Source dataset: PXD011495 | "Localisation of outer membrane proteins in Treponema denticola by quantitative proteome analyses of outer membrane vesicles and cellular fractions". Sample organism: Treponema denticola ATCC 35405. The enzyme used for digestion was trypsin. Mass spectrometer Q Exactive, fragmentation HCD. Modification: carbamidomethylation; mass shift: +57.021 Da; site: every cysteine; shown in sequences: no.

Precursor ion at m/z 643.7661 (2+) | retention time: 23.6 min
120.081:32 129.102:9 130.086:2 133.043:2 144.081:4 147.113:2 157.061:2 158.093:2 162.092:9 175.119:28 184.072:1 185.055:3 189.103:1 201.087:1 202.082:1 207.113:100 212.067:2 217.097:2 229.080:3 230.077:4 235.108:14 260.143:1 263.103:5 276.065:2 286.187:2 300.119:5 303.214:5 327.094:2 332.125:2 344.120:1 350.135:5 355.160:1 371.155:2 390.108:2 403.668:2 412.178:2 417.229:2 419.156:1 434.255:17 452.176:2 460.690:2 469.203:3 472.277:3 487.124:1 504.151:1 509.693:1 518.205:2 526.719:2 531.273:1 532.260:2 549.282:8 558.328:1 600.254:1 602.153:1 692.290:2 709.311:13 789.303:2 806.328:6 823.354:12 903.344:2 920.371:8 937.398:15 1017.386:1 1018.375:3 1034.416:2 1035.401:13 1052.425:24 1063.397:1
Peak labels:
immonium F 120.081
immonium C(cam) 133.043
y1-NH3 158.093
y1 175.119
int. DN-CO 202.082
a2 207.113
b2-H2O 217.097
int. DN 230.077
b2 235.108
int. MK 260.143
int. FD 263.103
int. CD 276.065
y2-NH3 286.187
y2 303.214
b3-H2O 332.125
int. DNN 344.120
b3 350.135
y5²⁺ 355.160
int. NCD 390.108
y6-NH3²⁺ 403.668
y6²⁺ 412.178
y3-NH3 417.229
y3 434.255
y7-NH3²⁺ 460.690
y7²⁺ 469.203
int. DNNC 504.151
y8-NH3²⁺ 518.205
y8²⁺ 526.719
y4-H2O 531.273
y4-NH3 532.260
y4 549.282
y9²⁺ 600.254
y5-NH3 692.290
y5 709.311
y6-NH3 806.328
y6 823.354
y7-NH3 920.371
y7 937.398
y8-H2O 1034.416
y8-NH3 1035.401
y8 1052.425
Candidate sequences:
1. SFDNNCDMKR | 99%
Matched intensity: 84%; Bond coverage: 9 of 9; Protein: Transcription elongation factor GreA (greA, Q73J81); Organism: Treponema denticola